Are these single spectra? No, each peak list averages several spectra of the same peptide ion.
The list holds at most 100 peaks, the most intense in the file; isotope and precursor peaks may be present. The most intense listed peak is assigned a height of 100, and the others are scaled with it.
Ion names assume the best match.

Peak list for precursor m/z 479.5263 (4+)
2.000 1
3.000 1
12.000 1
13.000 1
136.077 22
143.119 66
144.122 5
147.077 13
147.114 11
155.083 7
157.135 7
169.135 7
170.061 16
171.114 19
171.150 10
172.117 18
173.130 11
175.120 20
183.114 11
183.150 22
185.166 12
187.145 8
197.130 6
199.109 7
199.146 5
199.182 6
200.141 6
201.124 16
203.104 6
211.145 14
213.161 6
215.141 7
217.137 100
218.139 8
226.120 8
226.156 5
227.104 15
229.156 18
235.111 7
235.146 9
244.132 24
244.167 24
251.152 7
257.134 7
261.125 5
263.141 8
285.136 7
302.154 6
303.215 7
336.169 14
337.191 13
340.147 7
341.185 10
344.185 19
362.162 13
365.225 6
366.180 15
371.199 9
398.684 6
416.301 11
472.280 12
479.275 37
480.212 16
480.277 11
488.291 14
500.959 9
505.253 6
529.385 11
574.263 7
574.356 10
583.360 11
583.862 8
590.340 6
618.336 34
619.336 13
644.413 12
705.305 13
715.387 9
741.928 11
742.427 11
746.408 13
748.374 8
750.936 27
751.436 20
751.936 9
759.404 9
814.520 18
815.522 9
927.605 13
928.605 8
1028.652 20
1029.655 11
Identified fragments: a2 at 143.12, y13²⁺ at 750.94, y1 at 175.12, y9 at 1028.65, y13²⁺ iso1 at 751.44, b2 at 171.11, y7 at 814.52, y8 at 927.61, y5 at 644.41, y10²⁺ at 583.36, y4 at 529.39, y3 at 416.30, y13-H2O²⁺ at 741.93, y9 iso1 at 1029.66, y13-H2O²⁺ iso1 at 742.43, y10-H2O²⁺ at 574.36, y13³⁺ at 500.96, y13²⁺ iso2 at 751.94, y7 iso1 at 815.52, y10²⁺ iso1 at 583.86, y8 iso1 at 928.61, y2 at 303.22, y3-NH3²⁺ at 200.14, b3 at 302.15, a2 iso1 at 144.12
Match: GLMISTFHTLGLDIIKR, 99%
Formula: C87H147N23O23S; Matched intensity: 30%; Backbone bonds with an ion: 12 of 16; Protein's organism: Escherichia coli; Stretches of unproven order: G1-L2, S5-F7, G11-L12

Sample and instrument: Sample: Escherichia coli. Ion dissociation was performed by HCD.